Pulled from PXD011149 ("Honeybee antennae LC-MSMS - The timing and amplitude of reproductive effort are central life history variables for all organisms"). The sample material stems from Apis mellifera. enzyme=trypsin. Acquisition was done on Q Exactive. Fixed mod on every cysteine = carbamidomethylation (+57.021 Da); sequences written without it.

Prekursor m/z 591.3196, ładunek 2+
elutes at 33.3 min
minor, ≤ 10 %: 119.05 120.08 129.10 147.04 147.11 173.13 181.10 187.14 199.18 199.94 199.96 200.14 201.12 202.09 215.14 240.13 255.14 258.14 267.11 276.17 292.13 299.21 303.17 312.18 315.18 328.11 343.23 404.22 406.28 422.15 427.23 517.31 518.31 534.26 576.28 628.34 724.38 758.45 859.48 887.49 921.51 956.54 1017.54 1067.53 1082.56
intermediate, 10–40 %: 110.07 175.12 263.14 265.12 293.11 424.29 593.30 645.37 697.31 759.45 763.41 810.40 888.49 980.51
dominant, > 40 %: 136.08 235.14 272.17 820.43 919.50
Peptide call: VYVGGLPYGTR, firm, 99%
Modifications: none
Chemical formula: C55H84N14O15
Protein: Serine-arginine protein 55 isoform X4 (LOC408309, A0A7M7GZ19)
Taxon: Apis mellifera
Order taken from the database: G5-L6, P7-G9
Assignments:
| m/z | ion |
|---|---|
| 175.12 | y1+ |
| 276.17 | y2+ |
| 593.30 | y5+ |
| 763.41 | y7+ |
| 820.43 | y8+ |
| 919.50 | y9+ |
| 1082.56 | y10+ |
| 263.14 | b2+ |
| 315.18 | y3-H2O+ |
| 576.28 | y5-NH3+ |
| 235.14 | a2+ |
| 136.08 | immonium Y |
Probable second peptide in the scan: YEELQITAGR (2+), giving b2+ 293.11, y3+ 303.17, y4+ 404.22, b3+ 422.15, y5+ 517.31, y6+ 645.37, y7+ 758.45, y8+ 887.49